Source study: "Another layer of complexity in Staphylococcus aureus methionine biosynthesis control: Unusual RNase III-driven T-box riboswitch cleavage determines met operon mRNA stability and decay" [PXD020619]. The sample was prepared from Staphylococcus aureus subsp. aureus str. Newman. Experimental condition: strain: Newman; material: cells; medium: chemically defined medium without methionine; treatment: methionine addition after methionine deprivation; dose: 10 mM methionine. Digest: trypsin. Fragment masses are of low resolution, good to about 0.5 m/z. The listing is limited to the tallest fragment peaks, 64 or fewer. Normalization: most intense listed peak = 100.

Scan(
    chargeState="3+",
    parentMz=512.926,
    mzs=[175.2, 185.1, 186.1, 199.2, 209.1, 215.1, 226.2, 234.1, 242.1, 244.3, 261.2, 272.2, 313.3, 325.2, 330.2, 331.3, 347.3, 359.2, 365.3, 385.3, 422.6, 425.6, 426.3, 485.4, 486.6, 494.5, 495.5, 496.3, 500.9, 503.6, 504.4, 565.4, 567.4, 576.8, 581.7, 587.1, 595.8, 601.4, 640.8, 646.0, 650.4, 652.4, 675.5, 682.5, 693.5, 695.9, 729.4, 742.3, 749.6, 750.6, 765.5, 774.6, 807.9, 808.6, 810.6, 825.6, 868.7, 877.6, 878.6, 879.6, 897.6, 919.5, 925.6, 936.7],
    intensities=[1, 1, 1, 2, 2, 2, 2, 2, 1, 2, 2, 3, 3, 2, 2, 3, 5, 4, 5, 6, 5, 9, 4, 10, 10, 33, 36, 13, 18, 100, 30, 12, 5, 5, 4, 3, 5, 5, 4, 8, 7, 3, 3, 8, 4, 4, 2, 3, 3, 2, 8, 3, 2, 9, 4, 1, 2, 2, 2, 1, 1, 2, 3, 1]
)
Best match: (+57.02)-KAQSEQDQAFLSK
Estimated probability: 0.75
Alternatives: K(+57.02)AQSEQDQAFLSK, 0.10
Positional isomers that this scan does not fully resolve.
Protein match: Uncharacterized protein SAV0968 (SAV0968, Q99VC2); Residues: 182-194; Taxon: Staphylococcus aureus; Neutral mass: 1535.756 Da
Fragment ions (top candidate):
365.3 b6²⁺
385.3 b3
494.5 y4
565.4 y5
576.8 y10²⁺
595.8 b10²⁺
601.4 b5
640.8 y11²⁺
652.4 b11²⁺
693.5 y6
695.9 b12²⁺
729.4 b6
808.6 y7